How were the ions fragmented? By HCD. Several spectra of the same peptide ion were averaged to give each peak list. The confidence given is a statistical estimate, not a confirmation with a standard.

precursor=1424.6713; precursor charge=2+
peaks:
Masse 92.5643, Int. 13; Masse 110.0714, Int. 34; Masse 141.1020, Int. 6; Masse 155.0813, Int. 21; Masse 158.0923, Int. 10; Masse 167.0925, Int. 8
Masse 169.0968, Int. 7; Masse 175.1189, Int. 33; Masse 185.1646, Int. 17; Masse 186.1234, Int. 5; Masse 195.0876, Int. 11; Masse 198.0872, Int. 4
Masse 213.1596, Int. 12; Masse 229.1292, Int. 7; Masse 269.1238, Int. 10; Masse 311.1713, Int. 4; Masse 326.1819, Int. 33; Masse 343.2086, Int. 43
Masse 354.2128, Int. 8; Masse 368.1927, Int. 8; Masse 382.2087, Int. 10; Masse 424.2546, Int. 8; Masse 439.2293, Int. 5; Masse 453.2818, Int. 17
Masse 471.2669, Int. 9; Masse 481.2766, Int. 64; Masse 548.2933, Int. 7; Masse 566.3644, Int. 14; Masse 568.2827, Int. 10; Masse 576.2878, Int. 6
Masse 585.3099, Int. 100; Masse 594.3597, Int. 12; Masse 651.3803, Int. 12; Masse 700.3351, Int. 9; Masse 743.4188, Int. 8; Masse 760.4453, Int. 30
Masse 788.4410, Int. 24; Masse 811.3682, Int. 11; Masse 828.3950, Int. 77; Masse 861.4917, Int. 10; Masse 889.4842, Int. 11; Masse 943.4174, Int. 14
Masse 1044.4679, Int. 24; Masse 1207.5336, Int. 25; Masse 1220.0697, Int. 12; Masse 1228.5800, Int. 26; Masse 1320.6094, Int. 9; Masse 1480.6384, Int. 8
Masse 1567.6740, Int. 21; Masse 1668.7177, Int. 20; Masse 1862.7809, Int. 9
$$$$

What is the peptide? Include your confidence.
AEKLVAM[Oxidation]GGIGHTSC[Carbamidomethyl]LYTDQDNQPAR
Probability correct: 0.95

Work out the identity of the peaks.
110.0714 → immonium H
141.1020 → internal PA-CO
158.0923 → y1-NH3
167.0925 → internal GH-CO
169.0968 → internal PA
175.1189 → y1
185.1646 → internal LV-CO
195.0876 → internal GH
213.1596 → internal LV
229.1292 → y2-NH3
311.1713 → b3-H2O
326.1819 → y3-NH3
343.2086 → y3
424.2546 → b4-H2O
471.2669 → y4
568.2827 → y5-NH3
585.3099 → y5
594.3597 → b6-H2O
700.3351 → y6
811.3682 → y7-NH3
828.3950 → y7
943.4174 → y8
1044.4679 → y9
1207.5336 → y10
1320.6094 → y11
1480.6384 → y12
1567.6740 → y13
1668.7177 → y14
1862.7809 → y16

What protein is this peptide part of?
Bifunctional aldehyde-alcohol dehydrogenase AdhE (adhE, P0A9Q7), residues 356 to 381.

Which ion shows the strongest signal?
Assignment for m/z 585.3099: y5, i.e. the last 5 residues (NQPAR), charge 1+.

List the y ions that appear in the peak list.
y1, y3, y4, y5, y6, y7, y8, y9, y10, y11, y12, y13, y14 and y16.

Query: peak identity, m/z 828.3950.
Ion y7 is the peak at m/z 828.3950: the last 7 residues (QDNQPAR), charge 1+.